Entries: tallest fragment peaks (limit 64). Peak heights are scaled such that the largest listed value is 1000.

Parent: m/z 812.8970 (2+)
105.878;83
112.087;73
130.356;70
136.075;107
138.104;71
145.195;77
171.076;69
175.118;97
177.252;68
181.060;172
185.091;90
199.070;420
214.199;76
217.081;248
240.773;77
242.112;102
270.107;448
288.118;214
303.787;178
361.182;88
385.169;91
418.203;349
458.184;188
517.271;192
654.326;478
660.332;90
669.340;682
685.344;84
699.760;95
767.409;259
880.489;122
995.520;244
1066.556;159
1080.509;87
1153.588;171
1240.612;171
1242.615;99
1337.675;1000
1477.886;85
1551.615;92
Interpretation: (ac)-SSAPSSADLLHVGGER [99%]
Mass error: -3.6 ppm
Intensity explained: 78%
Precursor neutral mass: 1623.779 Da
Residues whose order the peaks leave open: S1-S2, G14-E15
Labelled peaks: y1 (175.118), y3 (361.182), y4 (418.203), y5 (517.271), y6 (654.326), y7 (767.409), y8 (880.489), y9 (995.520), y10 (1066.556), y11 (1153.588), y12 (1240.612), y13 (1337.675), y13^2+ (669.340), b2 (217.081), b3 (288.118), b4 (385.169), y13-H2O^2+ (660.332), b2-H2O (199.070), b3-H2O (270.107), int. PS (185.091), int. PSSAD (458.184), immonium R-NH3 (112.087)

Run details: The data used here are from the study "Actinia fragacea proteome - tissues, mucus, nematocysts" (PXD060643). Organism of origin: Actinia fragacea. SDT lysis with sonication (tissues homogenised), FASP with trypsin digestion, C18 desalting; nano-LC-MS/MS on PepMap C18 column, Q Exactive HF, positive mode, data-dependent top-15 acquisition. Recorded for this sample: extract: SDT buffer protein extract, trypsin digest. Digestion: trypsin. MS2 spectra: HCD, acquired on Q Exactive HF.